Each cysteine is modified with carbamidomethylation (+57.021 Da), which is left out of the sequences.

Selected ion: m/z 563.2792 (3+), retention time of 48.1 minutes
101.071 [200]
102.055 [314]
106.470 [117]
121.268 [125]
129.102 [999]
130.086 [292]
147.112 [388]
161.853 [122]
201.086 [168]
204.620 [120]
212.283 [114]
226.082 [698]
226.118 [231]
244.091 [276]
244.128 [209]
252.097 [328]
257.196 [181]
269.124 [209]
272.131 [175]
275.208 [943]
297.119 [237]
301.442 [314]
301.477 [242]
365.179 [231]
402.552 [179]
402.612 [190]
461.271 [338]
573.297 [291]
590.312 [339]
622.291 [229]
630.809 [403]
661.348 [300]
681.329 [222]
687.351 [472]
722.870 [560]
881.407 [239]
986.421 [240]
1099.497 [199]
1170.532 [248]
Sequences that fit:
#1 ENALDRAEQAEADKK - low, 50%
#2 ENAIDRAEQAEADKK - low, 50%
The I/L forms fit the peaks equally well.
Neutral mass: 1686.816 Da
Identified fragments (top candidate):
101.071	Q immonium
102.055	a1
129.102	y1-H2O
130.086	y1-NH3
147.112	y1
201.086	internal-AE
226.082	b2-H2O
244.091	b2
244.128	internal-DK
257.196	y2-H2O
275.208	y2
297.119	b3-H2O
461.271	y4
573.297	y10++
590.312	y5
622.291	y11-NH3++
630.809	y11++
661.348	y6
681.329	b6-H2O
687.351	y12++
722.870	y13++
881.407	b8-H2O

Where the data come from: This one is from Sus scrofa domesticus. The proteins had been digested by trypsin. MS/MS on Q Exactive HF, fragmentation by HCD.